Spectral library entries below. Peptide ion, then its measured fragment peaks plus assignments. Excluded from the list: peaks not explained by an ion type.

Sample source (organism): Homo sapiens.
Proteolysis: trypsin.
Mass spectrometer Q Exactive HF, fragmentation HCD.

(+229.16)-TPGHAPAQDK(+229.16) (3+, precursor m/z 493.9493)
110.072 996 Imm-H
141.102 234 int(AP-CO)
169.097 153 int(AP)
230.170 411 tag ion
292.140 42 int(PGH)
297.155 36 int(PAQ)
301.179 40 y3-H2O++
303.223 108 a1
311.679 277 b4++
331.217 373 b1
347.197 61 b5++
363.178 20 int(PGHA)
376.275 434 y1
394.229 20 y5++
457.297 87 a3
485.292 999 b3
491.302 269 y2
594.356 177 a4
601.351 23 y3-H2O
602.334 131 y3-NH3
619.361 249 y3
622.351 213 b4
665.393 57 a5
673.370 40 y4-NH3
690.398 288 y4
693.388 64 b5
787.450 196 y5
Certainty: 99%